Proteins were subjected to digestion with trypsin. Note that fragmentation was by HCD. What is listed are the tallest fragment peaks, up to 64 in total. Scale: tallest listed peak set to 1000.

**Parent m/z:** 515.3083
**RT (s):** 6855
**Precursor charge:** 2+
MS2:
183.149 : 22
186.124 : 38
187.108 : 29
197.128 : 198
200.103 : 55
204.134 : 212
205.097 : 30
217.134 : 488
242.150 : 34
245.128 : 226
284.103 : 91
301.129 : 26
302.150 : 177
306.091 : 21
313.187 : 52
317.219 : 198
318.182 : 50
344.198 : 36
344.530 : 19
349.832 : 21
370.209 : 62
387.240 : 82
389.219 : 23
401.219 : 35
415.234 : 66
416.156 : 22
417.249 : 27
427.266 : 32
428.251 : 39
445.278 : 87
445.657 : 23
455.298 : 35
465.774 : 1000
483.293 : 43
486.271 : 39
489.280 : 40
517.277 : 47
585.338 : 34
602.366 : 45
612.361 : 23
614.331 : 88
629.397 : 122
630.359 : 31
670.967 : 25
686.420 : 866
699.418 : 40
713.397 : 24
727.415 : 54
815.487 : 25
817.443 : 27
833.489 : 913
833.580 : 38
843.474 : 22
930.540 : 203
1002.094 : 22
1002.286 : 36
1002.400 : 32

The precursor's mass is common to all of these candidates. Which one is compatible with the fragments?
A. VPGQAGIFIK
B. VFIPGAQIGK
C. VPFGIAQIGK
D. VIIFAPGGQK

Answer: C
Count of matched b and y ions: 5 for A, 7 for B, 14 for C and 5 for D.

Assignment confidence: high
Peak identities:
mz,ion
465.774,y(9)++
833.489,y(8)
686.420,y(7)
217.134,int. PF-CO
245.128,int. PF
204.134,y(2)
930.540,y(9)
197.128,b(2)
317.219,y(3)
302.150,int. PFG
629.397,y(6)
614.331,int. PFGIAQ
445.278,y(4)
415.234,int. PFGI
370.209,int. GIAQ
200.103,int. AQ
313.187,int. IAQ
318.182,int. FGI
428.251,y(4)-NH3
486.271,int. PFGIA
186.124,y(2)-H2O
344.198,b(3)
401.219,b(4)
242.150,int. QI
585.338,b(6)
427.266,y(4)-H2O
205.097,int. FG
187.108,y(2)-NH3
417.249,y(8)++
713.397,b(7)
389.219,int. FGIA